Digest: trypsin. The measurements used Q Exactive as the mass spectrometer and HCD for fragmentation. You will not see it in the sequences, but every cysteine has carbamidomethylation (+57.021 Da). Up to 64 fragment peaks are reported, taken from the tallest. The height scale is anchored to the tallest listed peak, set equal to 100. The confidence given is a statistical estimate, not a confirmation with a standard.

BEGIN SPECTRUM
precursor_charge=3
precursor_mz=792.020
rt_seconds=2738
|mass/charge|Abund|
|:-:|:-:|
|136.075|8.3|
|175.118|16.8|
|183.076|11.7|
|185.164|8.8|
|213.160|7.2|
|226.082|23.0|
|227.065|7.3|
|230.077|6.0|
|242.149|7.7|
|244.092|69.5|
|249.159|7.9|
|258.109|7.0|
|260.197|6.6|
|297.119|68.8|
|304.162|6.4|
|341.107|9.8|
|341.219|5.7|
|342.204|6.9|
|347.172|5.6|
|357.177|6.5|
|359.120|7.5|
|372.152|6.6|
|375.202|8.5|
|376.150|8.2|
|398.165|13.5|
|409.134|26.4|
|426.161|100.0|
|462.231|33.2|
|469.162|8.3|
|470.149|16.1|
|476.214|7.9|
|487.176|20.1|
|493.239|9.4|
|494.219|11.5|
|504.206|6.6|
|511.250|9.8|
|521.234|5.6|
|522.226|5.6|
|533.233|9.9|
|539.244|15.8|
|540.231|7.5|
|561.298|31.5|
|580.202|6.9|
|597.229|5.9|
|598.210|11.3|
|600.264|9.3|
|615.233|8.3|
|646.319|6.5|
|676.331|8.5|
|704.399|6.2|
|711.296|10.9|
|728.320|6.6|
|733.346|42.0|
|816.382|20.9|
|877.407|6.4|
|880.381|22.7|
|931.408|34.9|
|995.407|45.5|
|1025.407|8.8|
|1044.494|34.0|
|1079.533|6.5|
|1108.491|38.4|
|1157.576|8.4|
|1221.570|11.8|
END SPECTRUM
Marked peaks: 175.118 = y(1) +R, 304.162 = y(2) +E, 375.202 = y(3) +A, 462.231 = y(4) +S, 561.298 = y(5) +V, 676.331 = y(6) +D, 733.346 = y(7) +G, 880.381 = y(8) +M(ox), 995.407 = y(9) +D, 1108.491 = y(10) +L, 1221.570 = y(11) +I, 183.076 = b(2) +(pyro)-QA, 297.119 = b(3) +N, 426.161 = b(4) +E, 539.244 = b(5) +I, 1025.407 = b(9), 816.382 = y(8)-CH4SO, 931.408 = y(9)-CH4SO, 1044.494 = y(10)-CH4SO, 1157.576 = y(11)-CH4SO, 409.134 = b(4)-NH3, 521.234 = b(5)-H2O, 398.165 = a(4), 511.250 = a(5), 226.082 = int(NE-H2O), 230.077 = int(DN), 242.149 = int(IQ), 244.092 = int(NE), 258.109 = int(EQ), 341.107 = int(DNE-H2O), 342.204 = int(ILD), 357.177 = int(NEI), 359.120 = int(DNE), 372.152 = int(NEQ), 376.150 = int(LDM(ox)), 487.176 = int(QDNE)
Plausible peptides:
#1 (pyro)-QANEIQDNEQILDM(ox)GDVSAER, almost certain
Modifications: cyclisation to pyroglutamate on the N-terminus and oxidation on M14 | Chemical formula: C95H152N28O41S | Monoisotopic mass: 2373.0390 Da | Share of listed intensity explained: 78% | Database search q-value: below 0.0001 | Order not shown by the fragments: Q1-A2, Q6-E9